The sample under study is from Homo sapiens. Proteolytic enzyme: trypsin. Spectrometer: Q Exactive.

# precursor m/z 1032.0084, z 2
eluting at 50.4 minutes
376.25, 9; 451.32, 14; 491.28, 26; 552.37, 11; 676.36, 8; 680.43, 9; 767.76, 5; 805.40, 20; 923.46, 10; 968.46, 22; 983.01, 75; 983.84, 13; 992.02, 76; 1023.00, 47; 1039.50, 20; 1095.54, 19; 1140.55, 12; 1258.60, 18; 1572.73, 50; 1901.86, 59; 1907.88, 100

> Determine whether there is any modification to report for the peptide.
Yes, the peptide carries a TMTpro tag on the N-terminus, phosphorylation on Y10 and a TMTpro tag on K13.

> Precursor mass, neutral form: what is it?
Applying (m/z − 1.00728) × 2 yields 2062.002 Da.

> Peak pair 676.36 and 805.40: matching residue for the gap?
Here the gap is 129.04, a match for glutamate (E) with its residue mass of 129.04.

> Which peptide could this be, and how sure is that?
- [+304.2071]-ADGGAEYATY[+79.9663]QTK[+304.2071] (prob. 99%)

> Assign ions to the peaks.
* 451.32 = y1 +K[+304.2071]
* 552.37 = y2 +T
* 680.43 = y3 +Q
* 923.46 = y4 +Y[+79.9663]
* 1095.54 = y6 +AT
* 1258.60 = y7 +Y
* 1572.73 = y11
* 376.25 = b1 +[+304.2071]-A
* 676.36 = b5
* 805.40 = b6 +E
* 968.46 = b7 +Y
* 1039.50 = b8 +A
* 1140.55 = b9 +T
* 983.01 = p-H3PO4(2+)
* 1023.00 = p-H2O(2+)

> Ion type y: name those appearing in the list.
y1, y2, y3, y4, y6, y7 and y11.